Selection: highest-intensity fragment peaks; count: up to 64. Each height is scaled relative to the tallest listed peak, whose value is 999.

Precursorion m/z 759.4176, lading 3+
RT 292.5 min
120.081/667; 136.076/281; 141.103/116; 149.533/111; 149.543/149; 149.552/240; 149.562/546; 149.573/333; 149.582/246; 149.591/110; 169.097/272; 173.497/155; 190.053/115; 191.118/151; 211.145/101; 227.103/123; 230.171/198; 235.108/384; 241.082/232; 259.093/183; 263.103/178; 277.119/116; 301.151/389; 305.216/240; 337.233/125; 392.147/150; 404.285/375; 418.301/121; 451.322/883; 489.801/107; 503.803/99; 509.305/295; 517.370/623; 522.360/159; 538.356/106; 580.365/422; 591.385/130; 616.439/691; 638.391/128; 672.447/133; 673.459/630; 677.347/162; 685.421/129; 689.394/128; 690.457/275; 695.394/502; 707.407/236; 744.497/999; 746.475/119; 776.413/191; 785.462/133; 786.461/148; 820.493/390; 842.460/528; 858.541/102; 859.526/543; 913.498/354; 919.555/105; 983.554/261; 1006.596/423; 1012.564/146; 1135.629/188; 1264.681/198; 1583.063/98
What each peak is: {"451.322": "y1", "580.365": "y2", "695.394": "y3", "842.460": "y4", "913.498": "y5", "1012.564": "y6", "404.285": "b1", "517.370": "b2", "616.439": "b3", "673.459": "b4", "744.497": "b5", "859.526": "b6", "1006.596": "b7", "1135.629": "b8", "1264.681": "b9", "235.108": "internal N(+0.98)F-CO", "241.082": "internal EE-H2O", "259.093": "internal EE", "263.103": "internal N(+0.98)F", "277.119": "internal FE", "392.147": "internal N(+0.98)FE", "120.081": "immonium F", "305.216": "cleaved tag"}
ID: (+304.21)-VLVGAN(+0.98)FEEVAFDEK(+304.21)
Confidence: 0.99
Intensity explained: 56% | Cleavages seen: 14 of 14 | Protein: Protein disulfide-isomerase (P4hb, P09103) | Residues: 373-387 | Organism: Mus musculus

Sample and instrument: The biological source of the sample is Mus musculus. The enzyme used for digestion was trypsin. These are HCD spectra acquired on Orbitrap Fusion.